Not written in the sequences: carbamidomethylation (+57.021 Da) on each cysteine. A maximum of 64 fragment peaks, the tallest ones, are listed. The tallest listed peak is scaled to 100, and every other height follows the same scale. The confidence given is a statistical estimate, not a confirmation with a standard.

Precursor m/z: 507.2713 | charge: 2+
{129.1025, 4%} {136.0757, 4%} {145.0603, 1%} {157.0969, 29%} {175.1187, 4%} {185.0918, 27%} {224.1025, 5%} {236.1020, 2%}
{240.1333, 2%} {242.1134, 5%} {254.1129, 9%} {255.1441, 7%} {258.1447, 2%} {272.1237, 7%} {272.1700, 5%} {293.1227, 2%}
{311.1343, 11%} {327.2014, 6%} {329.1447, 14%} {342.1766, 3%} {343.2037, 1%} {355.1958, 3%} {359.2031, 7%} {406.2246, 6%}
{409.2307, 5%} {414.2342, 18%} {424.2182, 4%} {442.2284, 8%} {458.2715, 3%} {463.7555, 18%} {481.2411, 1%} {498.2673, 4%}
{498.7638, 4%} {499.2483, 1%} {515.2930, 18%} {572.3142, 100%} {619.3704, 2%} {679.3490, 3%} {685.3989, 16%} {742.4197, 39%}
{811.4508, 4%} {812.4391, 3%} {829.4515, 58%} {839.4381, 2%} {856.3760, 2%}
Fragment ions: 145.0603 SG internal; 157.0969 a2; 175.1187 y1; 185.0918 b2; 224.1025 PSG-H2O internal; 240.1333 SGI-H2O internal; 242.1134 PSG internal; 254.1129 b3-H2O; 255.1441 y2-NH3; 258.1447 SGI internal; 272.1237 b3; 272.1700 y2; 311.1343 b4-H2O; 327.2014 IGGV internal; 329.1447 b4; 342.1766 y3-NH3; 343.2037 y7(2+); 355.1958 PSGI internal; 359.2031 y3; 406.2246 y9-H2O(2+); 414.2342 a5; 424.2182 b5-H2O; 442.2284 b5; 458.2715 y4; 463.7555 y10(2+); 481.2411 b6-H2O; 498.2673 precursor-H2O(2+); 499.2483 b6; 515.2930 y5; 572.3142 y6; 685.3989 y7; 742.4197 y8; 829.4515 y9
Candidates:
  SPSGIGGVSPR: near certain
Molecular formula: C42H72N14O15 | Mass error: -2.1 ppm | Explained intensity: 92% | Bonds covered: 10 of 10 | Protein match: Protein Smaug homolog 2 (SAMD4B, Q5PRF9) | Residues: 592-602 | Neutral mass: 1012.528 Da

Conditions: The sample originates from Homo sapiens. These are HCD spectra.